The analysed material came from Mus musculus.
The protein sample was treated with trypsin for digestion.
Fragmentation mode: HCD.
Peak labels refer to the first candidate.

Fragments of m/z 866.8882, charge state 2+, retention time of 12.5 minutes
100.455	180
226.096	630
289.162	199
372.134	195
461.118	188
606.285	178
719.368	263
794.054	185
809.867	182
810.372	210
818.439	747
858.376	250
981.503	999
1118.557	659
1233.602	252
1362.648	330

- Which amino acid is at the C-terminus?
  R = arginine.

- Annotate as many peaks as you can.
  981.503 [y8], 818.439 [y7], 1118.557 [y9], 719.368 [y6], 858.376 [parent-NH3++], 810.372 [y13++ iso1], 289.162 [y2], 372.134 [b3], 809.867 [y13++], 606.285 [y5]

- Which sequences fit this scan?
  1) NPC[Carbamidomethyl]QDHYVLTSENR (99%)